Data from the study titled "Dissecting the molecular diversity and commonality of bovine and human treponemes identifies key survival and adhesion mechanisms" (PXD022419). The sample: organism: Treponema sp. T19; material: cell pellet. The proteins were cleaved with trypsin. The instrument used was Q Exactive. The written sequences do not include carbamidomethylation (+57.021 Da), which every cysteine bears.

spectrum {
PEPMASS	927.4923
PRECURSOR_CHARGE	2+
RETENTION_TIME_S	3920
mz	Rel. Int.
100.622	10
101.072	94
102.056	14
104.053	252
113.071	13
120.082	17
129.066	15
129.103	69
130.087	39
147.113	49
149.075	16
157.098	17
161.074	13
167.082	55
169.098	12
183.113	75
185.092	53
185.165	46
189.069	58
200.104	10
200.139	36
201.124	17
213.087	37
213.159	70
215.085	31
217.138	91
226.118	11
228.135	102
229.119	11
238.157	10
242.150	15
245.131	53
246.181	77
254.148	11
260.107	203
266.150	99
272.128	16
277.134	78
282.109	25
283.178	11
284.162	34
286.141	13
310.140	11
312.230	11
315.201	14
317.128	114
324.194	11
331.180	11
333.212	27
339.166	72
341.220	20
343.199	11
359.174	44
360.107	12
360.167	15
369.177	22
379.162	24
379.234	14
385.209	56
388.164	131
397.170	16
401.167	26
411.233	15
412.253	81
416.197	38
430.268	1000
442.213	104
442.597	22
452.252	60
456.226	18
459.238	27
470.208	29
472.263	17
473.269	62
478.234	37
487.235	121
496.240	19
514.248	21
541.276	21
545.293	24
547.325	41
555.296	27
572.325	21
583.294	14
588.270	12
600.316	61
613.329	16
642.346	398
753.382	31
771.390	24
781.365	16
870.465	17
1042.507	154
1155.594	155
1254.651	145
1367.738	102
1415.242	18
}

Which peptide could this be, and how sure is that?
AGMQVLVIDGVEPDPSVK
Conf.: 0.99

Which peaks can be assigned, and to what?
101.072 → a2
102.056 → E immonium
104.053 → M immonium
129.066 → b2
129.103 → y1-H2O
130.087 → y1-NH3
147.113 → y1
157.098 → GV internal
161.074 → GM-CO internal
167.082 → PS-H2O internal
185.092 → PS internal
185.165 → VL-CO internal
189.069 → GM internal
200.139 → QV-CO internal
201.124 → ID-CO internal
213.087 → PD internal
213.159 → VL internal
228.135 → QV internal
229.119 → ID internal
246.181 → y2
260.107 → b3
266.150 → PSV-H2O internal
284.162 → PSV internal
286.141 → IDG internal
310.140 → PDP internal
312.230 → VLV internal
315.201 → y3-H2O
317.128 → GMQ internal
333.212 → y3
341.220 → QVL internal
359.174 → MQV internal
385.209 → VIDG internal
388.164 → b4
397.170 → PDPS internal
401.167 → DGVE internal
412.253 → y4-H2O
416.197 → GMQV internal
430.268 → y4
459.238 → a5
470.208 → b5-NH3
472.263 → MQVL internal
487.235 → b5
496.240 → PDPSV internal
545.293 → y5
572.325 → a6
583.294 → b6-NH3
600.316 → b6
642.346 → y6
753.382 → y7-H2O
771.390 → y7
870.465 → y8
1042.507 → y10
1155.594 → y11
1254.651 → y12
1367.738 → y13

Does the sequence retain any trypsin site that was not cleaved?
None.

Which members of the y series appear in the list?
y1, y2, y3, y4, y5, y6, y7, y8, y10, y11, y12 and y13.